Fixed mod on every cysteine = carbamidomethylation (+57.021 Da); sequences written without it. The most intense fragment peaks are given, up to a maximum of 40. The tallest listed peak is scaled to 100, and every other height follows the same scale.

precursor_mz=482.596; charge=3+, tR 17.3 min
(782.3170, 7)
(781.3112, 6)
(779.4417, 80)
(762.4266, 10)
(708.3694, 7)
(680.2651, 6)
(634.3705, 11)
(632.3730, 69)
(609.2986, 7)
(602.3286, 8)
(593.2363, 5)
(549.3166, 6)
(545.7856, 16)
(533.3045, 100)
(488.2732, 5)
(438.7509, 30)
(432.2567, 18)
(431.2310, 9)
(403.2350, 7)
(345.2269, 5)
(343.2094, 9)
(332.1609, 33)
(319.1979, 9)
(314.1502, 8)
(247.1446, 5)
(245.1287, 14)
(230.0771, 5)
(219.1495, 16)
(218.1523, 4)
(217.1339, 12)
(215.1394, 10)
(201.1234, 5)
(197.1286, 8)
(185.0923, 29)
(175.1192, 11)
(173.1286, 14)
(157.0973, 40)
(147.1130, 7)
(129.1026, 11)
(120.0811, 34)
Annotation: [(175.1192, "y1"), (343.2094, "y3"), (634.3705, "y5"), (762.4266, "y6"), (488.2732, "y8++"), (545.7856, "y9++"), (602.3286, "y10++"), (215.1394, "a2")]
Best candidate: ELLDNVQYKPAR
Confidence: probable
Lower-ranked matches: n/a
PTMs: none
Elemental formula: C64H104N18O20
Calculated monoisotopic mass: 1444.7674 Da
Intensity explained: 11%
Species: Vibrio cholerae
Order not shown by the fragments: E1-L2, N5-V6, Y8-K9, P10-A11
Likely also present: SPFVTSGIR, 2+, precursor 482.27. Ions: b2 185.0923, b3 332.1609, y3 345.2269, b4 431.2310, y4 432.2567, y5 533.3045, y6 632.3730, y7 779.4417

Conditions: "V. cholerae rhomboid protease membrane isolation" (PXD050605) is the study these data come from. Sample origin: Vibrio cholerae O1 biovar El Tor str. N16961. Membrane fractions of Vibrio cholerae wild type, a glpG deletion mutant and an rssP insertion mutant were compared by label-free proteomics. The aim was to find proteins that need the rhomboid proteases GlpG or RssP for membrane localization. Sample conditions: strain: N16961; material: membrane fraction; fraction: gel band 10. Digestion: trypsin. Instrument for these spectra: Orbitrap Fusion Lumos.